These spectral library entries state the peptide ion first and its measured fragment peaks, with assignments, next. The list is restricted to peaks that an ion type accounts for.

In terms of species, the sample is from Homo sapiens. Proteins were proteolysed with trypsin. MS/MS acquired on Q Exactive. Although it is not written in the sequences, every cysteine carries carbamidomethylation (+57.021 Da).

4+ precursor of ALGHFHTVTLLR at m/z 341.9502
157.133[35] a2, 158.092[15] y1-NH3, 175.119[40] y1, 185.128[7] b2,
271.176[14] y2-NH3, 288.203[100] y2, 373.691[17] b7-H2O^2+, 382.695[13] b7^2+,
401.286[38] y3, 479.213[7] internal-GHFH, 502.334[81] y4, 601.403[11] y5,
702.449[11] y6, 764.382[7] b7, 839.513[7] y7
Posterior probability: 99%

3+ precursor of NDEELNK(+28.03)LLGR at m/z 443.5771
158.092[4] y1-NH3, 175.119[22] y1, 202.084[9] a2, 213.050[4] b2-NH3,
215.114[3] y2-NH3, 230.078[7] b2, 232.140[9] y2, 307.721[4] y5^2+,
345.225[12] y3, 356.230[5] y6-NH3^2+, 458.308[11] y4, 598.831[4] y10-H2O^2+,
614.435[3] y5, 728.478[50] y6, 841.563[74] y7, 952.597[42] y8-H2O,
970.606[100] y8, 1081.637[41] y9-H2O, 1099.649[85] y9, 1214.673[43] y10
Posterior probability: 90%

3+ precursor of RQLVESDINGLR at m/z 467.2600
157.109[2] y1-H2O, 158.093[5] y1-NH3, 171.115[2] internal-GL, 175.119[24] y1,
201.124[9] internal-VE-CO, 203.067[6] internal-SD, 229.118[3] internal-VE, 249.164[3] b4^2+,
271.180[4] y2-NH3, 285.167[21] b2, 288.205[7] y2, 345.224[25] y3,
370.257[21] a3, 398.251[59] b3, 442.240[14] y4-NH3, 459.268[99] y4,
469.325[20] a4, 497.320[52] b4, 555.321[3] y5-NH3, 572.352[41] y5,
598.366[10] a5, 626.362[36] b5, 685.403[2] a6, 687.382[20] y6,
713.391[4] b6, 774.413[31] y7, 810.413[18] b7-H2O, 828.422[100] b7,
885.446[4] y8-H2O, 903.454[15] y8
Posterior probability: 99%